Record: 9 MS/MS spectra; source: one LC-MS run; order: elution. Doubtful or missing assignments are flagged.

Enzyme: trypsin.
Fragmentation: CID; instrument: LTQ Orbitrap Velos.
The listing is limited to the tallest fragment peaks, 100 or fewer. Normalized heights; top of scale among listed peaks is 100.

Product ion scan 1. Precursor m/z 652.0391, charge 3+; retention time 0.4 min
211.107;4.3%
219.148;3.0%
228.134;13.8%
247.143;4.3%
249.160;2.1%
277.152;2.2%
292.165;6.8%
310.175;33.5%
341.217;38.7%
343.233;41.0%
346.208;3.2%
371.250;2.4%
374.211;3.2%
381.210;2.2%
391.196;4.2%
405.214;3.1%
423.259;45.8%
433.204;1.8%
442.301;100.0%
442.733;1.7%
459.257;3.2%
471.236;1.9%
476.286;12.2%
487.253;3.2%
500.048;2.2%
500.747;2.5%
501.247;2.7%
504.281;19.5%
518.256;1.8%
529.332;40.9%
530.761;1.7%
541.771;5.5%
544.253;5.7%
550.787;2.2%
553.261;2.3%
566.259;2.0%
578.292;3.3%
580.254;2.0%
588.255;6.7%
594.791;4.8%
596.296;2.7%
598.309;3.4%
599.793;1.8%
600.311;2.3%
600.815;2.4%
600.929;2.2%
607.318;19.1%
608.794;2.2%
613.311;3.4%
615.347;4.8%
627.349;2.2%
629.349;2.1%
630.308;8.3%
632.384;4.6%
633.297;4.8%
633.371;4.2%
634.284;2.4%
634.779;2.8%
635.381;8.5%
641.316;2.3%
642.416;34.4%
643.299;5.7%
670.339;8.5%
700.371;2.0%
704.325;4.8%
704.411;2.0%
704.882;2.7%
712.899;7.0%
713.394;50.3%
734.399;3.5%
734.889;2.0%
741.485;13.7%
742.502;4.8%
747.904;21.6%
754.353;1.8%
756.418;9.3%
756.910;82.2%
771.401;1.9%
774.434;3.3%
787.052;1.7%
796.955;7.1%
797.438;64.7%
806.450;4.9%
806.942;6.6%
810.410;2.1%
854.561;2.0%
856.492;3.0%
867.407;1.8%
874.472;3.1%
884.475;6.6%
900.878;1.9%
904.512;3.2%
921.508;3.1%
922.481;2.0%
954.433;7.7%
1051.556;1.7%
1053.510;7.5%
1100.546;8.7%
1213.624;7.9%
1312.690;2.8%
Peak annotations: 343.233 (y3); 442.301 (y4); 529.332 (y5); 642.416 (y6); 741.485 (y7); 371.250 (y7^2+); 854.561 (y8); 856.492 (y16^2+); 471.236 (b4); 670.339 (b6); 884.475 (b8); 1100.546 (b10); 1213.624 (b11); 1312.690 (b12); 754.353 (b7-17)
Possible identities:
1. LQ[+0.9840]N[+0.9840]LAQTLSELVLSVPVK [likely, 65%]
2. LQ[+0.9840]NLAQ[+0.9840]TLSELVLSVPVK [long shot, 30%]
The peaks do not settle the modification site.

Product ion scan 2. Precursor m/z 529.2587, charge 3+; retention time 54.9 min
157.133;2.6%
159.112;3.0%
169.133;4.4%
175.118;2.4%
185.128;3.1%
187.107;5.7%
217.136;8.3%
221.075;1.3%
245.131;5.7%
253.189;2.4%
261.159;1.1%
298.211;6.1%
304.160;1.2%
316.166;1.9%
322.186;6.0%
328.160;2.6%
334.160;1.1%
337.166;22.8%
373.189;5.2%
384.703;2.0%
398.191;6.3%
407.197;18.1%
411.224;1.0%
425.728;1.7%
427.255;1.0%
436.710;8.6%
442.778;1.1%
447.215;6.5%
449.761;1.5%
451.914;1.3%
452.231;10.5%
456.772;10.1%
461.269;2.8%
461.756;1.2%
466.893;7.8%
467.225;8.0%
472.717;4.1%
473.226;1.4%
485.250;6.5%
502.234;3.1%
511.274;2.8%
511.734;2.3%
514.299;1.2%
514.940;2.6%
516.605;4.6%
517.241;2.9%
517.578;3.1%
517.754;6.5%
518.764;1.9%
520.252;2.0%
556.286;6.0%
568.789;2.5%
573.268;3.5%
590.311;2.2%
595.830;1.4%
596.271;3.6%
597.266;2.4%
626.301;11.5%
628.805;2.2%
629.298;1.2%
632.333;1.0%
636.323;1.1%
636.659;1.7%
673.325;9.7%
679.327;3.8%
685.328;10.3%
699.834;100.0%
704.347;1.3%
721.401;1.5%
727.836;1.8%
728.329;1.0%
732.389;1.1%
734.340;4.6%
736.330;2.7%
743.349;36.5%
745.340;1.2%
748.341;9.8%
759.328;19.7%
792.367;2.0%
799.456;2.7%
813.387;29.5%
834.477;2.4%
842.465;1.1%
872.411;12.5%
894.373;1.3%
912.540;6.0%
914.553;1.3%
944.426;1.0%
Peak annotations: 511.274 (y8^2+); 568.789 (y9^2+); 626.301 (y10^2+); 699.834 (y11^2+); 466.893 (y11^3+); 743.349 (y12^2+); 187.107 (b2); 734.340 (y12-18^2+); 316.166 (b3-18); 159.112 (a2); 467.225 (y11^3+ M+1)
Possible identities:
1. VSFDDNALYRQEK via the M+1 peak [likely, 75%]
2. something unlisted [long shot, 25%]

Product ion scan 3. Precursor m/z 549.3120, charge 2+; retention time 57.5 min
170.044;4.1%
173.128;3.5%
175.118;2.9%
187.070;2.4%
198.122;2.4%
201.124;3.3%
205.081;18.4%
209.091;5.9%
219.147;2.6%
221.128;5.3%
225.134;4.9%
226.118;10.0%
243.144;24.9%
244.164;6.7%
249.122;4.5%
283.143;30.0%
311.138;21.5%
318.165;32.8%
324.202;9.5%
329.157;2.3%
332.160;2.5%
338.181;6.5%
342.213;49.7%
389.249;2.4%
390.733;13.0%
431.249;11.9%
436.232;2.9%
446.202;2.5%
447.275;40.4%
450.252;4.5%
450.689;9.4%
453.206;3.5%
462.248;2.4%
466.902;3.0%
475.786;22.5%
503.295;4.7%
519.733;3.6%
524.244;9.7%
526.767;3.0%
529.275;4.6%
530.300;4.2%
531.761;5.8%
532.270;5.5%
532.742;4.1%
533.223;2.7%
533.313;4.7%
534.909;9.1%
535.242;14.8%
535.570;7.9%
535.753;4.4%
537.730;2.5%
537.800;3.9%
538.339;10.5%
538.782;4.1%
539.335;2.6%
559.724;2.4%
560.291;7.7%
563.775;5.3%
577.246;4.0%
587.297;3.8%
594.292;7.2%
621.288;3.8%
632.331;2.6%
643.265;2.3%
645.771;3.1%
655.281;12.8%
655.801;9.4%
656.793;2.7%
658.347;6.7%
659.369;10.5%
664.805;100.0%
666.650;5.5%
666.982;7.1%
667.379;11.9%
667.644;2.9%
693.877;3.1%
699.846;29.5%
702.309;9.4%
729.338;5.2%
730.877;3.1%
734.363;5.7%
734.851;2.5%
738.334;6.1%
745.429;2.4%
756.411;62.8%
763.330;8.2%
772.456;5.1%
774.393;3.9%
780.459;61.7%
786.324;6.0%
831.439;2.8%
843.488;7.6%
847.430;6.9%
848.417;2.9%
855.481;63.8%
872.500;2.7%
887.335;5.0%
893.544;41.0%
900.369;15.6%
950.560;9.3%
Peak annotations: 205.081 (y2); 318.165 (y3); 431.249 (y4); 560.291 (y5); 756.411 (y7); 855.481 (y8); 243.144 (b2); 342.213 (b3); 667.379 (b6); 780.459 (b7); 390.733 (b7^2+); 893.544 (b8); 447.275 (b8^2+); 950.560 (b9); 475.786 (b9^2+); 187.070 (y2-18); 225.134 (b2-18); 226.118 (b2-17); 324.202 (b3-18)
Possible identities:
1. NKVPVEIIGE [near certain, 99%]

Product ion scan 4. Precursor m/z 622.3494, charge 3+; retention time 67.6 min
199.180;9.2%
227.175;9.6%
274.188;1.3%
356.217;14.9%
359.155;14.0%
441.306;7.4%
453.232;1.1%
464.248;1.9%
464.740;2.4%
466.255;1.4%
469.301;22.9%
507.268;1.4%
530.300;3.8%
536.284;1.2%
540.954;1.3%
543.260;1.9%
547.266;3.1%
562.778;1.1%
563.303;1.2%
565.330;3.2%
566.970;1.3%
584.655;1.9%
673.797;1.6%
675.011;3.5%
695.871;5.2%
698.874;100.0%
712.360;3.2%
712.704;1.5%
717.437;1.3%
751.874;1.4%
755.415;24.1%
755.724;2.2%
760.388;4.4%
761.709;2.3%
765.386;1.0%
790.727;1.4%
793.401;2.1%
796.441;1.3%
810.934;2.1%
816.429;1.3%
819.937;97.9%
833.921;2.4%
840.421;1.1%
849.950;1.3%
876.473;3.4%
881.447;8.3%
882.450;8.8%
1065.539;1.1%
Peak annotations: 274.188 (y2); 698.874 (y13^2+); 755.415 (y14^2+); 819.937 (y15^2+); 876.473 (y16^2+); 584.655 (y16^3+); 227.175 (b2); 356.217 (b3); 469.301 (b4); 810.934 (y15-18^2+); 199.180 (a2); 441.306 (a4)
Possible identities:
1. LLEIPVQ[+0.9840]SGLGEKPEVR [very likely, 85%]
2. something unlisted [long shot, 15%]

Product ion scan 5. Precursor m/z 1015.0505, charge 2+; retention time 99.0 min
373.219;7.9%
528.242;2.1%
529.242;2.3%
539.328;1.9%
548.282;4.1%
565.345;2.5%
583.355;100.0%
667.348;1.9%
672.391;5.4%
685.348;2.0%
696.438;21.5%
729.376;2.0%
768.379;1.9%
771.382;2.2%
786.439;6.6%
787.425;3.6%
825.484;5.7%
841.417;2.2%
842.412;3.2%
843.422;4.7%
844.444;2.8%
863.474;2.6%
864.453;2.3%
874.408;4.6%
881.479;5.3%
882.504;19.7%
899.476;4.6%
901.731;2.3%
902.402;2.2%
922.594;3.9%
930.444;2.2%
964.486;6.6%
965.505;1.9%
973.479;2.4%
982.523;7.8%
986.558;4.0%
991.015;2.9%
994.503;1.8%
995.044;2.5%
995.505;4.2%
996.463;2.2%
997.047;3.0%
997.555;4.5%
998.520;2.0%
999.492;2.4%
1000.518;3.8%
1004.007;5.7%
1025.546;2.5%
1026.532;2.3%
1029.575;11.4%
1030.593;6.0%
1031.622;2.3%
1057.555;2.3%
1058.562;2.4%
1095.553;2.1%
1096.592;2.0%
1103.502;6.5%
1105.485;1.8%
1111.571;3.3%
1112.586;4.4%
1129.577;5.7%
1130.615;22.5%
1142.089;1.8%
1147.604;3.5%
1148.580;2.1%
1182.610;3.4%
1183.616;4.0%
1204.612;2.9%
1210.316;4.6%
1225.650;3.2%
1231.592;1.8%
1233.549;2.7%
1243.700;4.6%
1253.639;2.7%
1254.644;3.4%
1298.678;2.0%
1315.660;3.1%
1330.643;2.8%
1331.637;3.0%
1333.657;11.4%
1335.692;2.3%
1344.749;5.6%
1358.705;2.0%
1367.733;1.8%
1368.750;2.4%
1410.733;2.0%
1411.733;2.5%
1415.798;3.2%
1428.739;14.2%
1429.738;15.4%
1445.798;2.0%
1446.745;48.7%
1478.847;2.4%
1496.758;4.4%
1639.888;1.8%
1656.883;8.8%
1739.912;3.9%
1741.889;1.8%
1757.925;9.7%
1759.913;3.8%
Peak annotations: 373.219 (y3); 583.355 (y5); 696.438 (y6); 825.484 (y7); 882.504 (y8); 1029.575 (y9); 1130.615 (y10); 1243.700 (y11); 1344.749 (y12); 1415.798 (y13); 787.425 (y15^2+); 844.444 (y16^2+); 685.348 (b7); 899.476 (b9); 1000.518 (b10); 1147.604 (b11); 1204.612 (b12); 1333.657 (b13); 1446.745 (b14); 1656.883 (b16); 1757.925 (b17); 565.345 (y5-18); 667.348 (b7-18); 768.379 (b8-18); 881.479 (b9-18); 982.523 (b10-18); 1129.577 (b11-18); 1315.660 (b13-18); 1428.739 (b14-18); 1739.912 (b17-18); 1429.738 (b14-18 M+1)
Possible identities:
1. N[+0.9840]LLNGTATLTFGELPLTPR [very likely, 90%]
2. NLLN[+0.9840]GTATLTFGELPLTPR [long shot, 10%]
The peaks do not settle the modification site.

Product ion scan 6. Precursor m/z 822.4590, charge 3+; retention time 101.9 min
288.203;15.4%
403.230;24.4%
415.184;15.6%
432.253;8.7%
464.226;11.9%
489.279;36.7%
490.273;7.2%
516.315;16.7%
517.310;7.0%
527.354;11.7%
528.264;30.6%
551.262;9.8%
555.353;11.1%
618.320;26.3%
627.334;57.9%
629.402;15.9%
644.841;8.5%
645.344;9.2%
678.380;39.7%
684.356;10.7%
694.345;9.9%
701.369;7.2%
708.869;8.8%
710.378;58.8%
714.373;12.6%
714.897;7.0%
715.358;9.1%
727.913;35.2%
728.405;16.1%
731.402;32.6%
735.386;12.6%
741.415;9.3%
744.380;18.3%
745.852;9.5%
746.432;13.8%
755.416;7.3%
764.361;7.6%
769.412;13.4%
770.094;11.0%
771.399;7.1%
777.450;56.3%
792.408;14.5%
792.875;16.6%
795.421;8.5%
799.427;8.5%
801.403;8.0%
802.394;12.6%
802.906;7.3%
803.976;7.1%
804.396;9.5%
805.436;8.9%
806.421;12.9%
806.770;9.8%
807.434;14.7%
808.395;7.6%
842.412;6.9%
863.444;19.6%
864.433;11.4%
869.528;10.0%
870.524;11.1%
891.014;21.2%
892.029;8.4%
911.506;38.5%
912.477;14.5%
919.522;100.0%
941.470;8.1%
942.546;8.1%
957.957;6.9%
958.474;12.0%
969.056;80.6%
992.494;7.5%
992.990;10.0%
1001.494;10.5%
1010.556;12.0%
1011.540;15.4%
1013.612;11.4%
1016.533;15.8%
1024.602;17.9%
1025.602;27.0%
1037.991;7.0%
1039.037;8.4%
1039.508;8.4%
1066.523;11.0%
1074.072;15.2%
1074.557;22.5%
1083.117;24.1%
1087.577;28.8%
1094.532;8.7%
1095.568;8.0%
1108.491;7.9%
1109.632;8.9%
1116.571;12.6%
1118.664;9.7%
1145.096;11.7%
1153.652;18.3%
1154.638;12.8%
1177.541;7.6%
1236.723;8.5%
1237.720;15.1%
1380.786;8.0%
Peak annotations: 678.380 (y12^2+); 727.913 (y13^2+); 777.450 (y14^2+); 891.014 (y16^2+); 919.522 (y17^2+); 969.056 (y18^2+); 1025.602 (y19^2+); 1083.117 (y20^2+); 415.184 (b4); 528.264 (b5); 627.334 (b6); 684.356 (b7); 1010.556 (b10); 1109.632 (b11)
Possible identities:
1. DLADIVGQVVVPIQNVTELKEGK via the M+1 peak [very likely, 90%]

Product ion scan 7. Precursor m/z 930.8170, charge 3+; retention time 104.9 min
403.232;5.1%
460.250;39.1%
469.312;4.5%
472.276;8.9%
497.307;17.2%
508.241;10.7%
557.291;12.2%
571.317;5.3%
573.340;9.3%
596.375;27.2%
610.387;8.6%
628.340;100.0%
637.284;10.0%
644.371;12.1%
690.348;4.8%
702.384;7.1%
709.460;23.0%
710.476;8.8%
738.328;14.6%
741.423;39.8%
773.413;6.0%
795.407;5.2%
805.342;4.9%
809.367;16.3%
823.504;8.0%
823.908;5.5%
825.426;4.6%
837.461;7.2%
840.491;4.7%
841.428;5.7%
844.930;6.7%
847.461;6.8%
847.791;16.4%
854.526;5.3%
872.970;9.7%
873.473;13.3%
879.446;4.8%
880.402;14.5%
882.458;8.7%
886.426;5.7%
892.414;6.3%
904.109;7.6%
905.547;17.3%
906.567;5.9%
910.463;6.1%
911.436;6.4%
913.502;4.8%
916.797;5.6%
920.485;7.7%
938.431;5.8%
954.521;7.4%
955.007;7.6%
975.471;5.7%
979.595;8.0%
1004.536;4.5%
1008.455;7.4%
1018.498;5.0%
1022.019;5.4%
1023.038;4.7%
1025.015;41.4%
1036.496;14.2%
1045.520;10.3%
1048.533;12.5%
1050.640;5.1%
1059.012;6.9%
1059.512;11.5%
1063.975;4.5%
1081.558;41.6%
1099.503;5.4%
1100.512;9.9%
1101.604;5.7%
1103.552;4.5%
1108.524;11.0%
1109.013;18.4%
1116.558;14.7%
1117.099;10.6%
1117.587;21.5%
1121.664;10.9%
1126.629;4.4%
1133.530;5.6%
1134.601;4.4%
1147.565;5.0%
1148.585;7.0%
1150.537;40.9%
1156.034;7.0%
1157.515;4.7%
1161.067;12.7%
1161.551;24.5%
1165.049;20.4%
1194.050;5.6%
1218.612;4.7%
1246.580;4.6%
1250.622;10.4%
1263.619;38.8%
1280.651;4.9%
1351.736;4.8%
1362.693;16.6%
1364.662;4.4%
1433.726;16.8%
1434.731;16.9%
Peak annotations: 403.232 (y3); 628.340 (y5); 741.423 (y6); 840.491 (y7); 1101.604 (y9); 837.461 (y14^2+); 872.970 (y15^2+); 1117.099 (y19^2+); 557.291 (b5); 882.458 (b8); 1045.520 (b9); 1116.558 (b10); 873.473 (y15^2+ M+1)
Possible identities:
1. VTDIQPEVYAPYQIAFNVLPQIDR via the M+1 peak [very likely, 90%]

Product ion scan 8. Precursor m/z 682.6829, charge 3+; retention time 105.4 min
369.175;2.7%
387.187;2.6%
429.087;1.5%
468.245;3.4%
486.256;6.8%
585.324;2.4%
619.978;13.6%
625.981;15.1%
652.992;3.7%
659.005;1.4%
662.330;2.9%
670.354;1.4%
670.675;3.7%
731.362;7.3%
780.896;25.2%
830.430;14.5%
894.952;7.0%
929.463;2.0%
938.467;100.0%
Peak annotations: 670.354 (y6); 731.362 (y13^2+); 780.896 (y14^2+); 830.430 (y15^2+); 894.952 (y16^2+); 938.467 (y17^2+); 625.981 (y17^3+); 659.005 (y18^3+); 387.187 (b4); 486.256 (b5); 585.324 (b6); 929.463 (y17-18^2+); 369.175 (b4-18); 468.245 (b5-18)
Possible identities:
1. AVSEVVDQ[+0.9840]VFSTITDHVAK [likely, 80%]
2. something unlisted [long shot, 20%]

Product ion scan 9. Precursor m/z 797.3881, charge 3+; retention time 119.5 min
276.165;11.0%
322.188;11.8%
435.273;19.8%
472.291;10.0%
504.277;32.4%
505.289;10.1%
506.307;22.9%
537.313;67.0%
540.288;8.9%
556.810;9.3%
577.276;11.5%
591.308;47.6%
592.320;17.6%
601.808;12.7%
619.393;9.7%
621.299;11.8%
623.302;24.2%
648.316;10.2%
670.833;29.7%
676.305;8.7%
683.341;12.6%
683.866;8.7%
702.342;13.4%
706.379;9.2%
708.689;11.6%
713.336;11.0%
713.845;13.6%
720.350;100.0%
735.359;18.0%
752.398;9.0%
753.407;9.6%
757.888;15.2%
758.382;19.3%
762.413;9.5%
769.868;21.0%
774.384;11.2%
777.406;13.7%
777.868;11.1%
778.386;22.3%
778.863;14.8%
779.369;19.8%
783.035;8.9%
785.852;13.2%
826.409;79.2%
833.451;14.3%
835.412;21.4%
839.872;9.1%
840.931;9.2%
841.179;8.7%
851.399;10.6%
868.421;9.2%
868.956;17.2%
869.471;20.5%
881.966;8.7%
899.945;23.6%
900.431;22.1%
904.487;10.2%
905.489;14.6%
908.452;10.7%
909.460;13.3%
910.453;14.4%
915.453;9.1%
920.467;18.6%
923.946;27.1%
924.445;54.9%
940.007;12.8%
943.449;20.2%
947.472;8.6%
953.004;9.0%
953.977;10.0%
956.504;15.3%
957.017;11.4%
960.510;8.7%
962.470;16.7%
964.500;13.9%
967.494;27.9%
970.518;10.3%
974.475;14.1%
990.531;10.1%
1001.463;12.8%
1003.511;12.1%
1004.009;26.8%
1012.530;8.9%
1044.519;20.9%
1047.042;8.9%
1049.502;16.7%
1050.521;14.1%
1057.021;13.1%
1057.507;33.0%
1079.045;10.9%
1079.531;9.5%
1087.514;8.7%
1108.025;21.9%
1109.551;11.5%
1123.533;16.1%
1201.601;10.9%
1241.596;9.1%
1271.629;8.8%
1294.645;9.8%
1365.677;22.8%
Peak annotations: 276.165 (y2); 504.277 (y4); 591.308 (y5); 720.350 (y6); 833.451 (y7); 920.467 (y8); 1049.502 (y9); 713.336 (y12^2+); 840.931 (y15^2+); 851.399 (b9); 964.500 (b10); 1241.596 (b12); 702.342 (y6-18); 577.276 (b6-18); 947.472 (b10-17)
Possible identities:
1. FTFAAGNAALNYVESIESDLTR via the M+1 peak [very likely, 85%]
2. something unlisted [long shot, 15%]